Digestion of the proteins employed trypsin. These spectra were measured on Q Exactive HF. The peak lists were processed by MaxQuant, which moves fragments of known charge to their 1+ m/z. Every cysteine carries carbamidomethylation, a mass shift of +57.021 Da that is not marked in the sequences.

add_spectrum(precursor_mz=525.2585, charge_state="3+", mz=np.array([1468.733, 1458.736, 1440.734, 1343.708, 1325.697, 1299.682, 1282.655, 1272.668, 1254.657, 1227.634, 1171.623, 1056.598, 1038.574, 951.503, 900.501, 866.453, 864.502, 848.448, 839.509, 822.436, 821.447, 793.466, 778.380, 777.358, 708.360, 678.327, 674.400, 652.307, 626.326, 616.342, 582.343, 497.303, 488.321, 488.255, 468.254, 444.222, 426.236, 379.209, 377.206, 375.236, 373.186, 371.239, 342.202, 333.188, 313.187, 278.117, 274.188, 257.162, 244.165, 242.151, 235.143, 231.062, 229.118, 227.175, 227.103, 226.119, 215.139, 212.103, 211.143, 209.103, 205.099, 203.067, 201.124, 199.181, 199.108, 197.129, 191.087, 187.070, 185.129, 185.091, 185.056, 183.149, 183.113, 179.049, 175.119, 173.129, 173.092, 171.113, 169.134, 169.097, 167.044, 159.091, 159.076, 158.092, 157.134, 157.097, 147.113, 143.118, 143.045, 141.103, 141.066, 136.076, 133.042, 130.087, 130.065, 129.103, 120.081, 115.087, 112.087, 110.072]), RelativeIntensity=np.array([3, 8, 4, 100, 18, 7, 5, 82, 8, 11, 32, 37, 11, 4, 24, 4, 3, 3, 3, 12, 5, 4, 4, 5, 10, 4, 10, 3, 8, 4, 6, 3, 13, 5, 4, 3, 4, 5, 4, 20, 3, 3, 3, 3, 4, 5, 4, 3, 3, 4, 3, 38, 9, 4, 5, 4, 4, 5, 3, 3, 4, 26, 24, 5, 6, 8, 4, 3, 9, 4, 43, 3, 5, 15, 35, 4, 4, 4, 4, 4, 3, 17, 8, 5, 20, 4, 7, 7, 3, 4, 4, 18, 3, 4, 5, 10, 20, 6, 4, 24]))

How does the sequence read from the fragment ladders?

The precursor at m/z 525.2585 with charge 3+ has a neutral mass of 1572.754 Da.

The y-ion series, read from the C-terminus, with a start of 19.018 (water plus a proton):
y1 175.119: +156.101 = R
y2 274.188: +99.069 = V
y3 375.236: +101.048 = T
y4 488.321: +113.085 = L/I
y5 674.400: +186.079 = W
y7 900.501: +226.101 = a gap that could be E + P
y8 1056.598: +156.097 = R
y9 1171.623: +115.025 = D
y10 1272.668: +101.045 = T
y11 1343.708: +71.040 = A
y12 1458.736: +115.028 = D
Gap between the last y ion and the whole peptide (MH+): 115.02 = D

These steps get as far as DDATDR<gap 226.101>WLTVR, leaving the gaps open. Each L may be isoleucine.

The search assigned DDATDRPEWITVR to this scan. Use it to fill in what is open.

226.101: PE, 226.095 by calculation
Whole peptide: calculated 1572.753 Da, measured 1572.754.

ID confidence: 0.99
Annotation:
112.087 → imm. R-NH3
158.092 → y1-NH3
159.076 → internal DA-CO
159.091 → imm. W
173.092 → internal AT
173.129 → internal TV-CO
175.119 → y1
183.113 → internal TV-H2O
187.070 → internal DA
197.129 → internal IT-H2O
199.108 → internal PE-CO
201.124 → internal TV
203.067 → a2
215.139 → internal IT
227.103 → internal PE
231.062 → b2
257.162 → y2-NH3
274.188 → y2
373.186 → internal TDR
375.236 → y3
444.222 → internal ATDR
488.321 → y4
674.400 → y5
900.501 → y7
1056.598 → y8
1171.623 → y9
1254.657 → y10-H2O
1272.668 → y10
1325.697 → y11-H2O
1343.708 → y11
1440.734 → y12-H2O
1458.736 → y12